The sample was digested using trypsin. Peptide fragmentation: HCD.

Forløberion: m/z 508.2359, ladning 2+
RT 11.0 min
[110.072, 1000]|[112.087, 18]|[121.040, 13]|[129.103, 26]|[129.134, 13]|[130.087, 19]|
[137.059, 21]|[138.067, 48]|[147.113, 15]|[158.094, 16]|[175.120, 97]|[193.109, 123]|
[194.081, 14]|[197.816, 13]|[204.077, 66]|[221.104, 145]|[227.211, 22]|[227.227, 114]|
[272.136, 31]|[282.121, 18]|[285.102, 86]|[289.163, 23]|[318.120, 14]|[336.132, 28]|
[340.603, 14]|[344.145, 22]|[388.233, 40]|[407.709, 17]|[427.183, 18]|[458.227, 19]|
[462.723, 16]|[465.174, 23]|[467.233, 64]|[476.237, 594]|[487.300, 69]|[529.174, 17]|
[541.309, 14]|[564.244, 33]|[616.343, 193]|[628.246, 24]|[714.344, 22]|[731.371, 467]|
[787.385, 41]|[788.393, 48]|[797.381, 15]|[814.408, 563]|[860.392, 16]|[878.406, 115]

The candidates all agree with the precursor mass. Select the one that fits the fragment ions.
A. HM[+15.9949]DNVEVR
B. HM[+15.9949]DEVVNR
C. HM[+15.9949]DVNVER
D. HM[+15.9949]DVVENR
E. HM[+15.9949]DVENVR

B

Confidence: 0.99
Fragment matches: imm. H at 110.07 | imm. R-NH3 at 112.09 | y1-NH3 at 158.09 | y1 at 175.12 | b2-CH4SO at 221.10 | y2-NH3 at 272.14 | b2 at 285.10 | y2 at 289.16 | b3-CH4SO at 336.13 | internal DEV at 344.15 | y3 at 388.23 | b4-CH4SO at 465.17 | precursor-CH4SO²⁺ at 476.24 | y4 at 487.30 | b4 at 529.17 | b5-CH4SO at 564.24 | y5 at 616.34 | b5 at 628.25 | y6-NH3 at 714.34 | y6 at 731.37 | y7-CH4SO at 814.41 | y7-H2O at 860.39 | y7 at 878.41